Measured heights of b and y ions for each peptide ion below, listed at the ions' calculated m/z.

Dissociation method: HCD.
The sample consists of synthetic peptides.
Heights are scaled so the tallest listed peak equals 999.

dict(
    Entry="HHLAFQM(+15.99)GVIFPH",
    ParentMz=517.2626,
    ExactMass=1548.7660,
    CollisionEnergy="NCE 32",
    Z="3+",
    peak_list={
    156.077: (345, "y1"),
    230.127: (40, "b4++"),
    253.130: (999, "y2"),
    257.145: (17, "y4++"),
    275.125: (222, "b2"),
    303.661: (60, "b5++"),
    367.690: (301, "b6++"),
    388.209: (108, "b3"),
    400.198: (256, "y3"),
    408.707: (27, "y7++"),
    441.208: (175, "b7++"),
    459.246: (360, "b4"),
    469.719: (145, "b8++"),
    513.282: (230, "y4"),
    519.253: (26, "b9++"),
    606.315: (260, "b5"),
    612.350: (41, "y5"),
    669.372: (232, "y6"),
    734.373: (209, "b6"),
    816.407: (98, "y7"),
    881.409: (18, "b7"),
    938.430: (61, "b8"),
    1037.499: (19, "b9")
}
)

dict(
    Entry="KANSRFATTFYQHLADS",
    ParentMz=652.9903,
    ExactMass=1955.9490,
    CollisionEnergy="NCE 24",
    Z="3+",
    peak_list={
    106.050: (180, "y1"),
    200.139: (107, "b2"),
    221.077: (480, "y2"),
    279.161: (22, "b5++"),
    292.114: (229, "y3"),
    352.696: (23, "b6++"),
    388.214: (151, "b7++"),
    405.198: (307, "y4"),
    417.193: (34, "y7++"),
    438.738: (222, "b8++"),
    489.262: (407, "b9++"),
    490.727: (73, "y8++"),
    542.257: (417, "y5"),
    562.796: (429, "b10++"),
    644.328: (457, "b11++"),
    670.315: (145, "y6"),
    708.357: (923, "b12++"),
    775.421: (69, "b7"),
    776.886: (999, "b13++"),
    778.878: (38, "y13++"),
    822.394: (36, "y14++"),
    833.428: (691, "b14++"),
    868.947: (325, "b15++"),
    876.469: (101, "b8"),
    879.416: (409, "y15++"),
    914.934: (920, "y16++"),
    926.460: (195, "b16++"),
    977.516: (49, "b9"),
    980.447: (154, "y8"),
    1081.495: (64, "y9"),
    1182.543: (29, "y10"),
    1415.707: (49, "b12")
}
)

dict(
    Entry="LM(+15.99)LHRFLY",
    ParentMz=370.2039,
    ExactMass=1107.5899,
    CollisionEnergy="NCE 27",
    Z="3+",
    peak_list={
    182.081: (999, "y1"),
    261.127: (247, "b2"),
    295.165: (120, "y2"),
    334.189: (695, "b5++"),
    368.200: (708, "y5++"),
    374.211: (37, "b3"),
    407.723: (611, "b6++"),
    424.742: (241, "y6++"),
    442.234: (10, "y3"),
    464.265: (58, "b7++"),
    498.260: (488, "y7++"),
    511.270: (26, "b4"),
    598.335: (441, "y4"),
    735.394: (739, "y5"),
    814.439: (152, "b6"),
    848.478: (94, "y6")
}
)

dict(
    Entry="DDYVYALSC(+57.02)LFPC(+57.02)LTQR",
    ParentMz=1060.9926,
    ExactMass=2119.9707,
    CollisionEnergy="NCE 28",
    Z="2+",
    peak_list={
    175.119: (65, "y1"),
    303.178: (40, "y2"),
    394.124: (339, "b3"),
    404.225: (206, "y3"),
    493.193: (176, "b4"),
    656.256: (113, "b5"),
    727.293: (201, "b6"),
    774.393: (999, "y6"),
    840.377: (165, "b7"),
    921.461: (373, "y7"),
    927.409: (55, "b8"),
    1034.545: (133, "y8"),
    1194.576: (205, "y9"),
    1281.608: (449, "y10"),
    1347.593: (45, "b11"),
    1394.692: (213, "y11"),
    1465.729: (63, "y12"),
    1628.792: (112, "y13")
}
)

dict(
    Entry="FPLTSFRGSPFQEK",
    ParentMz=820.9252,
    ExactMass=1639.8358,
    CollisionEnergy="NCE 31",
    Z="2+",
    peak_list={
    147.113: (270, "y1"),
    245.128: (427, "b2"),
    276.155: (284, "y2"),
    358.213: (113, "b3"),
    404.214: (125, "y3"),
    459.260: (94, "b4"),
    497.261: (22, "b9++"),
    545.788: (43, "b10++"),
    546.292: (42, "b5"),
    551.282: (52, "y4"),
    591.799: (17, "y10++"),
    619.322: (42, "b11++"),
    642.323: (118, "y11++"),
    648.335: (313, "y5"),
    683.351: (134, "b12++"),
    698.865: (92, "y12++"),
    735.367: (21, "y6"),
    747.391: (999, "y13++"),
    792.389: (118, "y7"),
    849.462: (92, "b7"),
    948.490: (56, "y8"),
    993.515: (287, "b9"),
    1090.568: (79, "b10"),
    1095.558: (72, "y9"),
    1182.590: (206, "y10"),
    1237.636: (211, "b11"),
    1283.638: (316, "y11"),
    1365.695: (200, "b12"),
    1396.722: (218, "y12"),
    1493.775: (20, "y13"),
    1494.738: (162, "b13")
}
)

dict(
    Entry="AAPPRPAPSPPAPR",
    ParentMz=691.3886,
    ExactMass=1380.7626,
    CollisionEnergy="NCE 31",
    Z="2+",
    peak_list={
    175.119: (348, "y1"),
    240.134: (119, "b3"),
    272.172: (198, "y2"),
    493.288: (457, "b5"),
    520.288: (159, "b11++"),
    620.352: (815, "y12++"),
    721.399: (153, "y7"),
    845.463: (185, "b9"),
    889.489: (999, "y9"),
    1110.605: (454, "b12")
}
)

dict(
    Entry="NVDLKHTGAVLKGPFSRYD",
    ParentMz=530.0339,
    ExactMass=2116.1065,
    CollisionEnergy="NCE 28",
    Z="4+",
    peak_list={
    134.045: (138, "y1"),
    214.119: (130, "b2"),
    329.146: (22, "b3"),
    392.685: (58, "y6++"),
    404.719: (14, "b7++"),
    421.196: (85, "y7++"),
    470.917: (18, "y13+++"),
    485.243: (57, "y8++"),
    516.604: (44, "y14+++"),
    541.785: (31, "y9++"),
    559.302: (59, "y15+++"),
    591.319: (70, "y10++"),
    596.997: (130, "y16+++"),
    626.838: (37, "y11++"),
    635.339: (999, "y17+++"),
    655.349: (114, "y12++"),
    667.383: (31, "b13++"),
    668.362: (159, "y18+++"),
    687.310: (25, "y5"),
    705.872: (110, "y13++"),
    774.402: (113, "y14++"),
    784.362: (41, "y6"),
    838.449: (44, "y15++"),
    841.384: (160, "y7"),
    969.479: (28, "y8")
}
)

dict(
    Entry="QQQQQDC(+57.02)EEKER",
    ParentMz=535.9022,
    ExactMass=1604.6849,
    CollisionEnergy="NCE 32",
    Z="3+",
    peak_list={
    175.119: (712, "y1"),
    257.124: (655, "b2"),
    425.690: (903, "y6++"),
    432.257: (319, "y3"),
    483.203: (999, "y7++"),
    547.233: (386, "y8++"),
    561.299: (967, "y4"),
    675.291: (255, "y10++"),
    850.372: (358, "y6"),
    965.399: (747, "y7"),
    1093.458: (249, "y8")
}
)

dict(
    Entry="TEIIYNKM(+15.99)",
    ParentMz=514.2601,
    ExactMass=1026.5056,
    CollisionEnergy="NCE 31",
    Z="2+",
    peak_list={
    166.053: (49, "y1"),
    231.098: (999, "b2"),
    294.148: (223, "y2"),
    342.673: (19, "y5++"),
    344.182: (248, "b3"),
    399.215: (7, "y6++"),
    408.191: (194, "y3"),
    457.266: (20, "b4"),
    571.254: (457, "y4"),
    620.329: (75, "b5"),
    684.339: (376, "y5"),
    797.423: (242, "y6"),
    926.465: (7, "y7")
}
)

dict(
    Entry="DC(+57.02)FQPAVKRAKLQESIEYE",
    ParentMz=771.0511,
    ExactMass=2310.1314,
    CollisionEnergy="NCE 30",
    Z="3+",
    peak_list={
    148.060: (658, "y1"),
    276.065: (999, "b2"),
    311.124: (940, "y2"),
    423.133: (241, "b3"),
    440.166: (232, "y3"),
    551.192: (128, "b4"),
    707.885: (34, "b12++"),
    771.914: (68, "b13++"),
    796.936: (43, "y13++"),
    818.350: (43, "b7"),
    836.435: (66, "b14++"),
    879.951: (207, "b15++"),
    880.981: (542, "y15++"),
    936.493: (389, "b16++"),
    945.010: (199, "y16++"),
    1001.015: (781, "b17++"),
    1018.544: (222, "y17++"),
    1082.546: (118, "b18++")
}
)

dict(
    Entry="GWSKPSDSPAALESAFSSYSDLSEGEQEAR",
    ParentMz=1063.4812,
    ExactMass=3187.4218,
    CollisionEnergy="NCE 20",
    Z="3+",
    peak_list={
    175.119: (157, "y1"),
    244.108: (64, "b2"),
    246.156: (189, "y2"),
    331.140: (61, "b3"),
    375.199: (193, "y3"),
    459.235: (74, "b4"),
    503.257: (270, "y4"),
    542.757: (121, "b11++"),
    599.299: (129, "b12++"),
    610.773: (48, "y11++"),
    632.300: (136, "y5"),
    663.820: (205, "b13++"),
    689.321: (769, "y6"),
    692.305: (105, "y12++"),
    707.336: (87, "b14++"),
    735.821: (75, "y13++"),
    742.854: (119, "b15++"),
    758.347: (86, "b7"),
    779.337: (72, "y14++"),
    816.389: (245, "b16++"),
    818.364: (488, "y7"),
    845.379: (106, "b8"),
    852.871: (113, "y15++"),
    859.905: (223, "b17++"),
    888.390: (77, "y16++"),
    903.421: (105, "b18++"),
    905.396: (997, "y8"),
    984.952: (206, "b19++"),
    1013.469: (103, "b10"),
    1018.480: (306, "y9"),
    1028.468: (185, "b20++"),
    1052.969: (76, "y19++"),
    1084.506: (230, "b11"),
    1085.982: (225, "b21++"),
    1133.507: (543, "y10"),
    1142.524: (197, "b22++"),
    1172.532: (66, "y22++"),
    1197.590: (159, "b12"),
    1220.539: (999, "y11"),
    1250.561: (163, "b24++"),
    1326.632: (167, "b13"),
    1343.593: (84, "b26++"),
    1365.604: (130, "y26++"),
    1383.602: (408, "y12"),
    1407.622: (52, "b27++"),
    1413.664: (62, "b14"),
    1470.634: (412, "y13"),
    1472.144: (98, "b28++"),
    1484.702: (181, "b15"),
    1557.666: (476, "y14"),
    1631.770: (87, "b16"),
    1704.735: (154, "y15")
}
)

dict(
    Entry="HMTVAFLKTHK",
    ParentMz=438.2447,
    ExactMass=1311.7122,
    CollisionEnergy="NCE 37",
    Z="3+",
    peak_list={
    147.113: (316, "y1"),
    269.107: (999, "b2"),
    284.172: (459, "y2"),
    370.154: (364, "b3"),
    385.219: (454, "y3"),
    469.223: (300, "b4"),
    513.314: (280, "y4"),
    540.260: (450, "b5"),
    626.398: (213, "y5"),
    687.328: (132, "b6"),
    773.467: (111, "y6"),
    800.412: (33, "b7"),
    844.504: (81, "y7")
}
)

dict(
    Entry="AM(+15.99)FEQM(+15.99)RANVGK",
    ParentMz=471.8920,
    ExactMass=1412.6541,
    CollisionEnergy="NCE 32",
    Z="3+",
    peak_list={
    147.113: (557, "y1"),
    204.134: (999, "y2"),
    219.080: (587, "b2"),
    303.203: (241, "y3"),
    322.696: (44, "y6++"),
    366.148: (51, "b3"),
    396.213: (55, "y7++"),
    417.246: (97, "y4"),
    460.243: (274, "y8++"),
    488.283: (92, "y5"),
    524.764: (460, "y9++"),
    598.298: (897, "y10++"),
    671.816: (67, "y11++"),
    791.419: (62, "y7"),
    919.478: (93, "y8"),
    1048.520: (46, "y9")
}
)

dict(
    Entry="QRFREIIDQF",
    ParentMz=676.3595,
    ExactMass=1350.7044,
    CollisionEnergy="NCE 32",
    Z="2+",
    peak_list={
    166.086: (86, "y1"),
    285.167: (29, "b2"),
    359.193: (63, "b5++"),
    415.735: (28, "b6++"),
    472.277: (41, "b7++"),
    529.791: (999, "b8++"),
    593.820: (90, "b9++"),
    612.330: (18, "y9++"),
    1067.552: (53, "y8")
}
)